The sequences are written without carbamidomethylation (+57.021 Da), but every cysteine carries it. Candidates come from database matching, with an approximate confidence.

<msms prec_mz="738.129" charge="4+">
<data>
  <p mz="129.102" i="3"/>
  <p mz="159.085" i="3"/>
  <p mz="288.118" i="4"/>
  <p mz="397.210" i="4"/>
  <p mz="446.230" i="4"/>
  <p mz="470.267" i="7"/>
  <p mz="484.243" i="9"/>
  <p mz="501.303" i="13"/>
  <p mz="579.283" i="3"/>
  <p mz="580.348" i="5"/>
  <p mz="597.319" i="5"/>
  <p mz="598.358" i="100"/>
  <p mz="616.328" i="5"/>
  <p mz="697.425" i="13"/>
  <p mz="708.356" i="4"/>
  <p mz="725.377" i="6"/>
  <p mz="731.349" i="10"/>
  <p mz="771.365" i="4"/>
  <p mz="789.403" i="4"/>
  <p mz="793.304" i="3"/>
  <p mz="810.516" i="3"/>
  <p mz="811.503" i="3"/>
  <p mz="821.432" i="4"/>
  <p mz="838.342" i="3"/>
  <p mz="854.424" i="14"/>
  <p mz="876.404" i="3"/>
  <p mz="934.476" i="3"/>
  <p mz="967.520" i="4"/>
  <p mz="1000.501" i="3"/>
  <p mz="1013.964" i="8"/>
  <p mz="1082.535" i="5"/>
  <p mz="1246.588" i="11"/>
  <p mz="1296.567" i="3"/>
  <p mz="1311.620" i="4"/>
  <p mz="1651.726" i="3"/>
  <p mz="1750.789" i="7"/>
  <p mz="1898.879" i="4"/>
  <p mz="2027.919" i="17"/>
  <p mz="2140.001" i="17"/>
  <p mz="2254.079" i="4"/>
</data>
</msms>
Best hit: SKTEGIDPDQAEDHQVFEILVPPLGSK
Estimated confidence: 90%
Modifications: none
Calculated mass: 2948.4767 Da
Bonds covered: 10 of 26
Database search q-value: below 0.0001
Precursor neutral mass: 2948.487 Da
Order taken from the database: S1-E4, G5-I6, P8-Q15, F17-E18, P23-K27
Peak labels:
* 129.102 = y1-H2O
* 288.118 = internal TEG
* 446.230 = b4
* 501.303 = y5
* 580.348 = y6-H2O
* 598.358 = y6
* 616.328 = b6
* 697.425 = y7
* 731.349 = b7
* 810.516 = y8
* 1013.964 = b18++
* 1651.726 = b15
* 1750.789 = b16
* 2140.001 = b19

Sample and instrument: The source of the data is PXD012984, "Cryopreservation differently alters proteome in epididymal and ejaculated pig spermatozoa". The sample was sourced from Sus scrofa domesticus. Conditions of this sample: material: spermatozoa. Peptides were produced with trypsin as the protease. Mass spectrometer: TripleTOF 5600.